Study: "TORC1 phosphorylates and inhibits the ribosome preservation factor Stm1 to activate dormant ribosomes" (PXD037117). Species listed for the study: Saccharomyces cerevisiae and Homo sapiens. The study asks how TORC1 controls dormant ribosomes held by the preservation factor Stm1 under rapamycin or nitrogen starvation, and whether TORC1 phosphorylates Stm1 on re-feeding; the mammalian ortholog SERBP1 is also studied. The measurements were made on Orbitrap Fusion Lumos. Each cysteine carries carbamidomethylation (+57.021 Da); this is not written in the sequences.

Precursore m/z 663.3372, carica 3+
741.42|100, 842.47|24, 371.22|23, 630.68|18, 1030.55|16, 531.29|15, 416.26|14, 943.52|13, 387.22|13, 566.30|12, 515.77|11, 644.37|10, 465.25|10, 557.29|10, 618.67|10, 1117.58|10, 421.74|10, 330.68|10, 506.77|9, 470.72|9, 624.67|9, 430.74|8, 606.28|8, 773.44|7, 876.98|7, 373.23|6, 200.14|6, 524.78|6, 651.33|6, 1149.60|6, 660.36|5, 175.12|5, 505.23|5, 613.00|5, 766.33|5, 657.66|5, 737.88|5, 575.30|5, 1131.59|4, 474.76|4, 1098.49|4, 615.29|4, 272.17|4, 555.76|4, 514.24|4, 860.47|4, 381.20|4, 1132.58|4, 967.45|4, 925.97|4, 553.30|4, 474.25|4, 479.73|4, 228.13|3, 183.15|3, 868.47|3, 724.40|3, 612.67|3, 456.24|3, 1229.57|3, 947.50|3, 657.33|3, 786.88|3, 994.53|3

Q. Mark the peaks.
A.
mz,ion
175.12,y1
330.68,b6-H3PO4^2
371.22,y6^2
381.20,b3
387.22,b7-H3PO4^2
416.26,y3
421.74,y7^2
430.74,b8-H3PO4^2
470.72,b8-H2O^2
474.25,b9-H3PO4^2
479.73,b8^2
506.77,y9-H2O^2
514.24,b9-H2O^2
515.77,y9^2
524.78,b10-H3PO4^2
531.29,y4
575.30,b11-H3PO4^2
615.29,b11-H2O^2
630.68,parent-H3PO4^3
644.37,y5
657.33,parent-H2O^3
657.66,parent-NH3^3
660.36,b6-H3PO4
724.40,y6-NH3
737.88,b14-H3PO4^2
741.42,y6
773.44,b7-H3PO4
786.88,b14^2
842.47,y7
860.47,b8-H3PO4
876.98,y16-H3PO4^2
925.97,y16^2
943.52,y8
947.50,b9-H3PO4
1030.55,y9
1117.58,y10
1149.60,b11-H3PO4
1229.57,b11-H2O

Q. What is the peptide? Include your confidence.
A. HSRPLS[+79.9663]ISSTTPLDLQR
Confidence in the match: 90%
Next best: HS[+79.9663]RPLSISSTTPLDLQR 10%
The peaks do not settle the modification site.

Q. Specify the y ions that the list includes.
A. y1, y3, y4, y5, y6, y7, y8, y9, y10 and y16.

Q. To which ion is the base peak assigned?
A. Assignment for m/z 741.42: y6, i.e. the last 6 residues (PLDLQR), charge 1+.

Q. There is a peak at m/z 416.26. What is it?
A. m/z 416.26 is assigned as y3, that is, the last 3 residues (LQR), charge 1+.